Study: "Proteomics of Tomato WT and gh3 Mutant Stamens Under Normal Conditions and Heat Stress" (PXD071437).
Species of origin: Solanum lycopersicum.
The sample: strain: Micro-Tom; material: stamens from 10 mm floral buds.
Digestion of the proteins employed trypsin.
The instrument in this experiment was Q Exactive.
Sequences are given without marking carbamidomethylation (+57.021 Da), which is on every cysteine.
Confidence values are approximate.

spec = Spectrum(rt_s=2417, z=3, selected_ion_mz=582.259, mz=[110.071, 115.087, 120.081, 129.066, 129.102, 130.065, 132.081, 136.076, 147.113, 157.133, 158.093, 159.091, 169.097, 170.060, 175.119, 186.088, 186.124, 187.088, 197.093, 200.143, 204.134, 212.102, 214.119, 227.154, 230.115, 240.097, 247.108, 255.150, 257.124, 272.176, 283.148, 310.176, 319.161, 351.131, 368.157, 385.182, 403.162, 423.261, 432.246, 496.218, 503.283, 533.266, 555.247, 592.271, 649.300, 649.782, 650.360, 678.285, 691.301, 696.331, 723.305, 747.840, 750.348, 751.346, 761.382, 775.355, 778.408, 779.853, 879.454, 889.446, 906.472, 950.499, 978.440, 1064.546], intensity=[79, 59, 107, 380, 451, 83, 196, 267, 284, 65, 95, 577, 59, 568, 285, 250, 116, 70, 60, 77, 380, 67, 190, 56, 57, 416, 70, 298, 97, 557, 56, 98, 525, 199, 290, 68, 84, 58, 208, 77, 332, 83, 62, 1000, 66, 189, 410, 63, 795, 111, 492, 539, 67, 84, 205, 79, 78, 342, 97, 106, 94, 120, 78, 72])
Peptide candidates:
1. WIM(+15.99)DSRDEYTQER (confidence 99%)
Elemental formula: C73H109N21O27S
Theoretical neutral mass: 1743.7522 Da
Explained intensity: 39%
Order taken from the database: S5-E8, T10-E12
Peak assignments: 592.271 -> y9++ | 691.301 -> y11-CH4SO++ | 159.091 -> imm W | 272.176 -> a2 | 747.840 -> y12-CH4SO++ | 723.305 -> y11++ | 779.853 -> y12++ | 175.119 -> y1 | 136.076 -> imm Y | 649.782 -> y10++ | 696.331 -> y5 | 158.093 -> y1-NH3 | 533.266 -> y4